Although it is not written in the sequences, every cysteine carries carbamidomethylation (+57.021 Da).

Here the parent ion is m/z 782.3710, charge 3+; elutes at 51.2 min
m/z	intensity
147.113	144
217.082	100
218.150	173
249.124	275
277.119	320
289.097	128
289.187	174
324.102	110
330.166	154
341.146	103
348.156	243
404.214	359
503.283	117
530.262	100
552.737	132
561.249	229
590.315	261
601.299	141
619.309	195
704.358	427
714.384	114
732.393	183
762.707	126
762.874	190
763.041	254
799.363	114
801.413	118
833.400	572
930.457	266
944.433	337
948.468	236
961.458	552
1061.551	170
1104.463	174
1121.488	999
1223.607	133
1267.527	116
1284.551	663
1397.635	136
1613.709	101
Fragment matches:
mz,ion
147.113,y1
218.150,y2
289.187,y3
404.214,y4
503.283,y5
590.315,y6
704.358,y7
833.400,y8
961.458,y9
1121.488,y10
561.249,y10++
1284.551,y11
1397.635,y12
1613.709,y14
277.119,b2
348.156,b3
619.309,b6
732.393,b7
948.468,b9
1061.551,b10
944.433,y9-NH3
1104.463,y10-NH3
552.737,y10-NH3++
1267.527,y11-NH3
601.299,b6-H2O
714.384,b7-H2O
801.413,b8-H2O
930.457,b9-H2O
249.124,a2
217.082,internal SE
289.097,internal CQ
324.102,internal YC
330.166,internal LSE
Top candidate: FEAASLLSELYCQENSVDAAK 99%
Chemical formula: C101H157N25O37S; Calculated monoisotopic mass: 2344.0893 Da; Precursor error: +0.8 ppm; Explained intensity: 89%; Cleavages seen: 16 of 20; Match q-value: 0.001; Observed mass: 2344.091 Da; Order taken from the database: F1-E2, A4-L6, S8-E9

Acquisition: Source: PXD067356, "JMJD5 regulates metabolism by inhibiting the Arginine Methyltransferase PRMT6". The study covers Homo sapiens and Mus musculus. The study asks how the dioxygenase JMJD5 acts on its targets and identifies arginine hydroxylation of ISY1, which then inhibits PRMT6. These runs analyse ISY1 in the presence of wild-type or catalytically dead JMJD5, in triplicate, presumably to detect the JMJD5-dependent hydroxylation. Conditions of this sample: genotype: JMJD5 catalytically dead mutant. The protease used was trypsin. Note that the data were acquired on Orbitrap Fusion Lumos with HCD fragmentation.